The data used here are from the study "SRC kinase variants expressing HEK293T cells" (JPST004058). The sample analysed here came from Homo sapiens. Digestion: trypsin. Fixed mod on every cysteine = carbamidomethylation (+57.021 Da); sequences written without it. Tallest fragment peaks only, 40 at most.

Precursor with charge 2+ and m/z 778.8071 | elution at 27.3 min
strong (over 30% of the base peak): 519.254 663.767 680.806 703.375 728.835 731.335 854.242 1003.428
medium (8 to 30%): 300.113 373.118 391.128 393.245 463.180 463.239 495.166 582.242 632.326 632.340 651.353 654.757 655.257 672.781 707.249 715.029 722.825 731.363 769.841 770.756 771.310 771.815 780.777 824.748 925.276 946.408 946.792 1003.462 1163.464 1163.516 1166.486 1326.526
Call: TECYGY[Phospho]ALGDATR [very strong, 99%]
Chemical formula: C62H94N17O26PS | Precursor mass error: -1.1 ppm | Intensity explained: 50% | Bond coverage: 7 of 12 | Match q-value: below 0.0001 | Protein's organism: Homo sapiens | Order not fixed by the main ion series: T1-E2, G9-R13
What each peak is: 663.77 y11(2+) | 1003.43 y9 | 519.25 y5 | 854.24 b6 | 703.38 y7 | 925.28 b7 | 632.34 y6 | 391.13 b3 | 655.26 y11-NH3(2+) | 1166.49 y10 | 946.41 y8 | 1326.53 y11 | 373.12 b3-H2O | 654.76 y11-H2O(2+)